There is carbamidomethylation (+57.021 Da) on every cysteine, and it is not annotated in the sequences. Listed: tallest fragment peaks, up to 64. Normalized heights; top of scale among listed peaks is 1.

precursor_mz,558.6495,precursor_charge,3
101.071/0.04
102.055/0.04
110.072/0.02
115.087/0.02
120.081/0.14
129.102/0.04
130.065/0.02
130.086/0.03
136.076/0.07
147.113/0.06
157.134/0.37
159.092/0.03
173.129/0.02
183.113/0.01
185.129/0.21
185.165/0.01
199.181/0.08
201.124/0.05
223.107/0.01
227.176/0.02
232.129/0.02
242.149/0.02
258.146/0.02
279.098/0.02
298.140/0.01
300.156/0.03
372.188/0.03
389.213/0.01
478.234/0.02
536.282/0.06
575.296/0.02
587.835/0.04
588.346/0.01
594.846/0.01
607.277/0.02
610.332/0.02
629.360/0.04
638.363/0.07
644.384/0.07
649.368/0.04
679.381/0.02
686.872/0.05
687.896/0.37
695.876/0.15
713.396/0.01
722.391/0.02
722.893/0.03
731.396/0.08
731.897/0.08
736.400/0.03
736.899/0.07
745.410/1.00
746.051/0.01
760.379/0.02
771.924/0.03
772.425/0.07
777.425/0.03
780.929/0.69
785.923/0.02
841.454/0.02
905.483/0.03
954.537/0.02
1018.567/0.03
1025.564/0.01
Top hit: LADSLRLQQLFRDV - near certain, 99%
Modified residues: none
Elemental formula: C74H124N22O22
Calculated mass: 1672.9261 Da
Precursor error: +0.4 ppm
Protein: Spectrin alpha chain, non-erythrocytic 1 (SPTAN1, Q13813)
Position in protein: 780-793
Species: Homo sapiens
Precursor neutral mass: 1672.927 Da
Annotation: 101.071 (imm Q); 120.081 (imm F); 157.134 (a(2)); 173.129 (SL-CO internal); 183.113 (SL-H2O internal); 185.129 (b(2)); 201.124 (SL internal); 242.149 (LQ internal); 300.156 (b(3)); 372.188 (y(3)-NH3); 389.213 (y(3)); 536.282 (y(4)); 587.835 (y(9)^2+); 638.363 (b(6)-H2O); 644.384 (y(10)^2+); 649.368 (y(5)); 679.381 (y(11)-NH3^2+); 687.896 (y(11)^2+); 736.400 (y(12)-H2O^2+); 736.899 (y(12)-NH3^2+); 745.410 (y(12)^2+); 771.924 (y(13)-H2O^2+); 777.425 (y(6)); 780.929 (y(13)^2+); 905.483 (y(7)); 1018.567 (y(8)); 1025.564 (b(9))

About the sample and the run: The sample analysed here came from Homo sapiens. The sample: method: Q Exactive, LC-MS/MS. Fragmentation technique: HCD.